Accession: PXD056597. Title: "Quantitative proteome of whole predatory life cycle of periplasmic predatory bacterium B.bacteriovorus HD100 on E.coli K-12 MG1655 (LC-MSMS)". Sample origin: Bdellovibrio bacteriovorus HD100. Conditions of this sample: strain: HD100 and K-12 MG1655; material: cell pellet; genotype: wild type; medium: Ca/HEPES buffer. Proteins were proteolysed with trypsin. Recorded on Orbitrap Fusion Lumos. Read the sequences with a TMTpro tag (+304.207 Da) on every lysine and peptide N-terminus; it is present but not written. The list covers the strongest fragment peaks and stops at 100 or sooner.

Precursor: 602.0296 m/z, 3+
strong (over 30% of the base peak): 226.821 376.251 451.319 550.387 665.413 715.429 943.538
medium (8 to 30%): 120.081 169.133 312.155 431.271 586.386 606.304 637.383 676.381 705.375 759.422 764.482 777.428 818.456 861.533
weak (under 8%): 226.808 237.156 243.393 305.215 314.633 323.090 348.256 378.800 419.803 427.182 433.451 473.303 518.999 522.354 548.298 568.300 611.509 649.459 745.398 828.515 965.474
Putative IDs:
1. APLEIDPVDVK: very strong, 99%
Monoisotopic mass: 1803.0639 Da
Mass error: +1.7 ppm
Bonds covered: 10 of 10
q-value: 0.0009
Protein: Solute-binding protein family 3/N-terminal domain-containing protein (Bd0668, Q6MQ19)
Protein positions: 449-459
Annotated peaks:
* 451.319 = y1
* 715.429 = b4
* 376.251 = b1
* 665.413 = y3
* 550.387 = y2
* 943.538 = b6
* 586.386 = b3
* 312.155 = int DPV
* 861.533 = y5
* 431.271 = y5^2
* 764.482 = y4
* 427.182 = int DPVD
* 828.515 = b5
* 348.256 = a1
* 305.215 = whole tag
* 568.300 = int PLEID
* 473.303 = b2